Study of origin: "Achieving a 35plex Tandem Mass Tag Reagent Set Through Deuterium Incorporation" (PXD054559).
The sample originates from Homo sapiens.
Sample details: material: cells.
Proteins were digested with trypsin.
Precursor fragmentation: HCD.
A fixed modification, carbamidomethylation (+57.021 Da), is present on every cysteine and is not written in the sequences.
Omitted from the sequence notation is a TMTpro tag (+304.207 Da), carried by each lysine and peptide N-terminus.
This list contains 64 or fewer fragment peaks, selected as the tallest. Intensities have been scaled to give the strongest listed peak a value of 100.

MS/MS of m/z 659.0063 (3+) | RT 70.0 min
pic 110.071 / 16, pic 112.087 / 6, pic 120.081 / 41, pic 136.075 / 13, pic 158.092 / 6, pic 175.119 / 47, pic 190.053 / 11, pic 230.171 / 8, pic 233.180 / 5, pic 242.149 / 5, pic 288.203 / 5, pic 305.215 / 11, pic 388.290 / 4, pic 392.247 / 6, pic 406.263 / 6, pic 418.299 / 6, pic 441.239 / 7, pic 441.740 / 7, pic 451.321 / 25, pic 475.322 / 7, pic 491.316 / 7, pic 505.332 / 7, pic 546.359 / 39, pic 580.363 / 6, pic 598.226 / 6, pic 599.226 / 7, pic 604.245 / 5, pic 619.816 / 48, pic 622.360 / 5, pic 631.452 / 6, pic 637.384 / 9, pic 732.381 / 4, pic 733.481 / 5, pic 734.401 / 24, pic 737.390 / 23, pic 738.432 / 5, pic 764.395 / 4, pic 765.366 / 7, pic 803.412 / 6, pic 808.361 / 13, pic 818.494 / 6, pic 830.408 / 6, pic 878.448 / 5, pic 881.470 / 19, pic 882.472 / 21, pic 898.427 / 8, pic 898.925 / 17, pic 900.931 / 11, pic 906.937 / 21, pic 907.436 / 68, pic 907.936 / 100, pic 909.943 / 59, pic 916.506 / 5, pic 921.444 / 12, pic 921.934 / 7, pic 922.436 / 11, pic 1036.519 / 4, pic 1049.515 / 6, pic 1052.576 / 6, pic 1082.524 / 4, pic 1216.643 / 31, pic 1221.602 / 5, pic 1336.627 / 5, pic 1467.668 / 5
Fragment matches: 175.119 (y1 +R), 288.203 (y2 +L), 732.381 (y6), 803.412 (y7 +A), 916.506 (y8 +I), 1216.643 (y11 +ATQ), 392.247 (b1 +S), 491.316 (b2 +V), 622.360 (b3 +M), 830.408 (b5 +D(na)A), 158.092 (y1-NH3), 1336.627 (y12-NH3), 1467.668 (y13-NH3), 112.087 (imm R-NH3), 305.215 (whole tag)
Top candidate: SVMDATQIAGLNCLR with a sodium ion in place of a proton (+21.982 Da); the site is not settled
ID confidence: probable, 90%
From protein: Heat shock 70 kDa protein 4 (HSPA4, P34932)
Residues: 155-169
Organism: Homo sapiens
Precursor neutral mass: 1973.997 Da